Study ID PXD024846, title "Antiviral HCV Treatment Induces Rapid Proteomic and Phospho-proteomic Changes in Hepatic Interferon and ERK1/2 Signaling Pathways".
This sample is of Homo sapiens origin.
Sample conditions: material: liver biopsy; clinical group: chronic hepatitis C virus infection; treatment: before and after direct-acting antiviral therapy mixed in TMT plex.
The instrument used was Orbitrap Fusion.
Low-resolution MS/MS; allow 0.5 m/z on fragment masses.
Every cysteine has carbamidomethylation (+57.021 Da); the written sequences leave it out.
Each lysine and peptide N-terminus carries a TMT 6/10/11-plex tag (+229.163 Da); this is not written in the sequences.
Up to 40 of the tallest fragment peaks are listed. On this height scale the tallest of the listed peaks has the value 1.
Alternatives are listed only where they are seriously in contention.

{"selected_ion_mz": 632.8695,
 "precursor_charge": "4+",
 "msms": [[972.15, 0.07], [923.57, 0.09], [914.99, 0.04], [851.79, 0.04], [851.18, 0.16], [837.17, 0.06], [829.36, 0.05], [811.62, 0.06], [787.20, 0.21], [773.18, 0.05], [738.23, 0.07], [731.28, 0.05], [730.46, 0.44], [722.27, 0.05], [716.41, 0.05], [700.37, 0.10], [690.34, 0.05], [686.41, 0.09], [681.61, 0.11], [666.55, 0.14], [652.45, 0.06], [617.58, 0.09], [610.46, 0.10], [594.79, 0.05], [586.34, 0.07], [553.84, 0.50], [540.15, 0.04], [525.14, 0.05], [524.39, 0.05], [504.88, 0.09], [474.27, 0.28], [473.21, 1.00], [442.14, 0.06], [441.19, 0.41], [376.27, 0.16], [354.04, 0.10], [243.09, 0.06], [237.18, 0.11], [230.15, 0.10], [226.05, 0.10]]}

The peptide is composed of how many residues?
Peptide length = 15 residues.

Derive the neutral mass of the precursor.
The expression (m/z − 1.00728) × 4 evaluates to 2527.449 Da.

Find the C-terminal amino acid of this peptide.
K = lysine.

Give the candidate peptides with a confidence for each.
T[Phospho]LKPQPQQLQQNLPK 0.99

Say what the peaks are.
ion	m/z
y2^2	237.18
y1	376.27
b3^2 or b4-H3PO4^2	441.19
y2	473.21
y2 13C	474.27
b5-H3PO4^2	504.88
b2	524.39
b5^2 or b6-H3PO4^2	553.84
y3	586.34
b7-H3PO4^2	617.58
b7^2	666.55
b8-H3PO4^2	681.61
y4	700.37
b8^2	730.46
b9-H3PO4^2	738.23
b9^2	787.20
b10^2	851.18
b11^2	914.99
b12^2	972.15

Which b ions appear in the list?
b2, b7, b8, b9, b10, b11 and b12.

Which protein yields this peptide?
Uncharacterized protein C11orf52 (C11orf52, Q96A22), residues 30 to 44.